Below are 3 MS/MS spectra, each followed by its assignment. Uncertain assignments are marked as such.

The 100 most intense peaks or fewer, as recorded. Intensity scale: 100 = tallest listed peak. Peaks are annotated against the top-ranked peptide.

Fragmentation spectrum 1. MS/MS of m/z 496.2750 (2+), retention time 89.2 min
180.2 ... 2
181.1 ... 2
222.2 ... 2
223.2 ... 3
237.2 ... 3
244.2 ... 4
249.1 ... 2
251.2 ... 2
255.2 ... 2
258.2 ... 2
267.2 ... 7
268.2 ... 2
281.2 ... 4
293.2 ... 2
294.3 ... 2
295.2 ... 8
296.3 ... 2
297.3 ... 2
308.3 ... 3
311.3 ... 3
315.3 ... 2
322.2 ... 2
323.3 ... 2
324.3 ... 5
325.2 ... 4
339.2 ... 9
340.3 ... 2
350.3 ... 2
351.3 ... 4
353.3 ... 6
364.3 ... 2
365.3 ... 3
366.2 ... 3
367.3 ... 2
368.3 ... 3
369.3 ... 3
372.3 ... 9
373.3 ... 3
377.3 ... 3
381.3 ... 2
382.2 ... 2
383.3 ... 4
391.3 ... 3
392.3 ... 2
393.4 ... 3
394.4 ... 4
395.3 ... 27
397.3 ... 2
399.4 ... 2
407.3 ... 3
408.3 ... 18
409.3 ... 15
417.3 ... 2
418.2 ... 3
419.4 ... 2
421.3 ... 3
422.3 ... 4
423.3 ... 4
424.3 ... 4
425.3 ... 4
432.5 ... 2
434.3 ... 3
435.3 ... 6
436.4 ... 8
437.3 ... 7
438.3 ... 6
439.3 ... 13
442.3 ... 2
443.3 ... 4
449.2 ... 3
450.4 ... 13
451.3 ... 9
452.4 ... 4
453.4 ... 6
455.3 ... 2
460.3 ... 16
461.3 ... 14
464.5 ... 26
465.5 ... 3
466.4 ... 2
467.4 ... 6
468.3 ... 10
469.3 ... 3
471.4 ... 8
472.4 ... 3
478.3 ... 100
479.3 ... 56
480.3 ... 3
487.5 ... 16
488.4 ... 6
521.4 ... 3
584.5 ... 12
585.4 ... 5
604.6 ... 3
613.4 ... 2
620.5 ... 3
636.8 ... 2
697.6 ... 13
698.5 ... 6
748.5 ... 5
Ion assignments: 237.2 b2 +HV, 464.5 b5 +GGL, 255.2 y2-NH3, 487.5 p-H2O^2, 465.5 b5 isotope
Top hit: HVGGLQQPR, probability 60%; alternatively RSVQLMEK picked at isotope +1, probability 5%; alternatively none of these, probability 35%

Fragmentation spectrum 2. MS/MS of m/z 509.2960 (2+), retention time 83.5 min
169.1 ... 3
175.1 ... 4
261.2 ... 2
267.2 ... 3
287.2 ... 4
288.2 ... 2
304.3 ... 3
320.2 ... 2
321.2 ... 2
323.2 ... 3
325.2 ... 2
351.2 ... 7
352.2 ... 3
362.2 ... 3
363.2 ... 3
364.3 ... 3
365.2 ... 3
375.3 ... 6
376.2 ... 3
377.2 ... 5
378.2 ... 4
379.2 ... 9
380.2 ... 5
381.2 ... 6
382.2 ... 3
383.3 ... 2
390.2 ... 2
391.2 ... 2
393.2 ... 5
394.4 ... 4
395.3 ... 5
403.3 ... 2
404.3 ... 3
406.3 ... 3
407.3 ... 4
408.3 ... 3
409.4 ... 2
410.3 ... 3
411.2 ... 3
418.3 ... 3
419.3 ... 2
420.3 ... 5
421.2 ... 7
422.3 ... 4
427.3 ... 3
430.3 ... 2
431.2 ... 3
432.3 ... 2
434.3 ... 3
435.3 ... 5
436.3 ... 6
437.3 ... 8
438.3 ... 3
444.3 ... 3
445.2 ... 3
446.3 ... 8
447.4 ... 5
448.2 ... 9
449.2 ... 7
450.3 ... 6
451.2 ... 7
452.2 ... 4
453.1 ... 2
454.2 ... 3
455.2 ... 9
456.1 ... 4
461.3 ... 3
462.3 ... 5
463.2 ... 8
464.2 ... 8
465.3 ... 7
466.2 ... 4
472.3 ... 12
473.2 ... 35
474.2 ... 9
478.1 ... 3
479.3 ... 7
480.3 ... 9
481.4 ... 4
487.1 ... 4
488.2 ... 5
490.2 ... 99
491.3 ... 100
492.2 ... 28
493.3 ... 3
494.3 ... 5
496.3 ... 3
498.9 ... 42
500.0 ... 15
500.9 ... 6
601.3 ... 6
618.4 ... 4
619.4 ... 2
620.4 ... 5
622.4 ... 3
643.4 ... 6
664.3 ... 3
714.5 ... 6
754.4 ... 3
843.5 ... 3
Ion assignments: 175.1 y1 +R, 375.3 y3 +SL, 379.2 y6^2 +LLR, 643.4 b5, 843.5 b7 +SL
Top hit: [+42.0106]-MSLLRSLR, probability 50%; alternatively none of these, probability 50%

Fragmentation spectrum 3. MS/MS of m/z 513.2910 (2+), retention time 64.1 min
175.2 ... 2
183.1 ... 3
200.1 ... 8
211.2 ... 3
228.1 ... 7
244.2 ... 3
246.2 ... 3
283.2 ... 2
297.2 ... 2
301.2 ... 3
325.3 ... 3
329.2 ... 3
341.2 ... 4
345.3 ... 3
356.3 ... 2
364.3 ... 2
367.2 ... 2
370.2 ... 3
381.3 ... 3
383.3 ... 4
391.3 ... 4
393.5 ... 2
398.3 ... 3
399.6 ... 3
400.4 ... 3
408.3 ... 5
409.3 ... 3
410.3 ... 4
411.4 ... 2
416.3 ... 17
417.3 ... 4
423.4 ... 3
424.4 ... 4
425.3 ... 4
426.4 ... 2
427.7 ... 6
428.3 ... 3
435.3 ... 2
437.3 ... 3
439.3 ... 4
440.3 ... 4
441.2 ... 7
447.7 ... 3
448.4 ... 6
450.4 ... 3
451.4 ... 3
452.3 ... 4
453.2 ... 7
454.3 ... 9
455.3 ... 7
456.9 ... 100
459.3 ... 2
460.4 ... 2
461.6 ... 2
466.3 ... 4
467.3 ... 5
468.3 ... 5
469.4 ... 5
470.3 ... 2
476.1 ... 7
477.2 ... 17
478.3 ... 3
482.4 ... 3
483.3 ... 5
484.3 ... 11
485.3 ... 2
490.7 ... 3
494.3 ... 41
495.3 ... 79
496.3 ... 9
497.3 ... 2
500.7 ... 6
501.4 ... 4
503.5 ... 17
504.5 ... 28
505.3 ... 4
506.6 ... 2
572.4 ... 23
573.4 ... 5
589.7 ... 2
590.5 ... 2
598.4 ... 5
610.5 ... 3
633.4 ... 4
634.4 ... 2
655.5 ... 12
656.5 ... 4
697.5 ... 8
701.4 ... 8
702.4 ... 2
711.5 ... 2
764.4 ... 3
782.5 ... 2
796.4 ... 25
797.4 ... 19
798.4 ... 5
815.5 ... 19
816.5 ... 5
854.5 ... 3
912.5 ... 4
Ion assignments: 175.2 y1 +R, 246.2 y2 +A, 815.5 y7, 912.5 y8 +P, 456.9 y8^2, 211.2 b2 +LP, 633.4 b6, 701.4 y6-NH3, 183.1 a2, 504.5 p-H2O^2, 634.4 b6 isotope, 702.4 y6-NH3 isotope, 816.5 y7 isotope
Top hit: LPPDPIFAR, probability 35%; alternatively AVQVPDQIR, probability 30%; alternatively none of these, probability 35%

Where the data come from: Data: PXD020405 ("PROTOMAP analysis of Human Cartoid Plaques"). The origin of the sample is Homo sapiens. The study compares the proteome of ruptured (ulcerated) regions of human carotid atherosclerotic plaques with stable plaque tissue from the same specimens, using the PROTOMAP approach. 100 µg protein extract separated on 10% SDS-PAGE; each lane cut into 22 bands, in-gel trypsin digestion; label-free LC-MS/MS on LTQ or LTQ Orbitrap Velos. The sample: material: carotid atherosclerotic plaque tissue; clinical group: carotid atherosclerosis; method: SDS-PAGE in-gel tryptic digest, label-free LC-MS/MS; fraction: gel band 6. For digestion, trypsin was used. The peptide ions were fragmented by CID. MS2 resolution: low (0.5 m/z tolerance).